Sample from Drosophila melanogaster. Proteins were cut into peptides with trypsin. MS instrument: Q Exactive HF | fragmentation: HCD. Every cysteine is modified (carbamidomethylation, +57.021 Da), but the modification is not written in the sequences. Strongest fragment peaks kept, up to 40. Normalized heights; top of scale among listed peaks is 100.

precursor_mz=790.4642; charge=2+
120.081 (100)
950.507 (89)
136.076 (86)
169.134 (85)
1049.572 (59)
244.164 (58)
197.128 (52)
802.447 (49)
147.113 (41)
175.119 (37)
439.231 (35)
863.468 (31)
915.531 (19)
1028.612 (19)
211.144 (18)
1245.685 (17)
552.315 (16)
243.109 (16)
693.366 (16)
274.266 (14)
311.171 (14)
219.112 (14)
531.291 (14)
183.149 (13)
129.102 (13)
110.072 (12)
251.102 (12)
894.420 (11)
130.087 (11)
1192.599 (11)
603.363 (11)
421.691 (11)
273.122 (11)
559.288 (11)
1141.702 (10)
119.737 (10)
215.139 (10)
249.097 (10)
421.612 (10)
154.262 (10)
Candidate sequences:
#1 PVNQLLLGPAYGIPK - 99%
Formula: C75H122N18O19
Share of listed intensity explained: 51%
Cleavages seen: 8 of 14
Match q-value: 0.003
Protein: acetyl-CoA C-acyltransferase (Mtpbeta, O77466)
Location: 338-352
Species: Drosophila melanogaster
Neutral mass: 1578.914 Da
Termini: one end was not made by the enzyme
Stretches of unproven order: P1-V2, G8-I13
Fragment matches:
y1 +K 147.113
y2 +P 244.164
y8 802.447
y9 +L 915.531
y10 +L 1028.612
y11 +L 1141.702
b2 +PV 197.128
b3 +N 311.171
b4 +Q 439.231
b5 +L 552.315
y1-H2O 129.102
y1-NH3 130.087
a2 169.134
int. IP-CO 183.149
int. IP 211.144
int. NQ 243.109
Y immonium 136.076